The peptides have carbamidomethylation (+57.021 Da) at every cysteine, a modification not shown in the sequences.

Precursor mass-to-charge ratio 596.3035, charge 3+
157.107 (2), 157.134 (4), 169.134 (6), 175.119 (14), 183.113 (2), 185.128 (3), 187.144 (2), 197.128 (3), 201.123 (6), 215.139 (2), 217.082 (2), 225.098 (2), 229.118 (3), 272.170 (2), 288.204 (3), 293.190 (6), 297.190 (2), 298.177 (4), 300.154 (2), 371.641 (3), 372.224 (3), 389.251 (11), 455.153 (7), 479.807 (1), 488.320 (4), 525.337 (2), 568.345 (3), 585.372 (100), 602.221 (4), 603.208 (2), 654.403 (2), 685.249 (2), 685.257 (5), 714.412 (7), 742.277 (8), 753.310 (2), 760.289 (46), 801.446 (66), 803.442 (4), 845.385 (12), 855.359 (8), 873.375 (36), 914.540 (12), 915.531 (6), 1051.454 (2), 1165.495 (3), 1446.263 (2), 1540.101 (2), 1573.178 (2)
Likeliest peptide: HSDDFTGLISEPVTLR
Reliability: 99%
Mods: none
Calculated mass: 1785.8897 Da
Error: -0.6 ppm
Protein: Nap family protein (BJF96_g1478, A0A2J8F2Q3)
Protein positions: 125-140
Species: Verticillium dahliae
Neutral mass: 1785.889 Da
Order not fixed by the main ion series: H1-S2, T6-G7
Peak annotations:
157.107,y1-H2O
169.134,int PV-CO
175.119,y1
183.113,int IS-H2O
187.144,int TL-CO
197.128,int PV
201.123,int IS
215.139,int TL
217.082,int SE
225.098,b2
288.204,y2
293.190,y5++
298.177,int PVT
371.641,b7-H2O++
372.224,y3-NH3
389.251,y3
455.153,b4
488.320,y4
568.345,y5-NH3
585.372,y5
602.221,b5
685.257,b6-H2O
714.412,y6
742.277,b7-H2O
760.289,b7
801.446,y7
845.385,a8
855.359,b8-H2O
873.375,b8

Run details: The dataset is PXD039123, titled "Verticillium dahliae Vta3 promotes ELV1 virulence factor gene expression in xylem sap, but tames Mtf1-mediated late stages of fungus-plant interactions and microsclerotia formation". Origin (species): Verticillium dahliae JR2. Recorded for this sample: strain: JR2; material: mycelium; medium: potato dextrose medium; time: 5 days growth; extract: GFP-Trap pull-down eluate. Proteolytic enzyme: trypsin. Source instrument: Q Exactive HF. Peaks come from MaxQuant's processed lists, in which most multiply charged fragments are given as 1+.